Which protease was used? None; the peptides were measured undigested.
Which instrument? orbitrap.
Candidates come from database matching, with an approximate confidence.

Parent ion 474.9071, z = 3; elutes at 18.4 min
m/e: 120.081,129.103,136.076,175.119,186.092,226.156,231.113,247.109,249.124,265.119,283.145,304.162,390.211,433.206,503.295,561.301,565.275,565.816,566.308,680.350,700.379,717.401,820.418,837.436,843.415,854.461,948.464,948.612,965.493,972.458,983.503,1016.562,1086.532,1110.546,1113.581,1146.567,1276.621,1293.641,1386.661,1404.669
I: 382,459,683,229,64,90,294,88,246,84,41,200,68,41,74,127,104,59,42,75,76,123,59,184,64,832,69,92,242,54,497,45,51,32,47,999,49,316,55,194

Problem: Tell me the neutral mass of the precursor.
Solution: 1421.699 Da. Working: subtract the proton mass 1.00728 from the m/z, then multiply by 3.

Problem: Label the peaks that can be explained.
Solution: Y immonium 136.076, y1 175.119, a2 265.119, y3 390.211, y4 503.295, b9-H2O^2 565.275, y8 1016.562, y9-NH3 1113.581

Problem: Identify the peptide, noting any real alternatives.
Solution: EYNDRNKLNTR
Reliability: near certain

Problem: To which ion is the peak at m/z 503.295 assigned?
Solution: It is y4 at m/z 503.295: the last 4 residues (LNTR), charge 1+.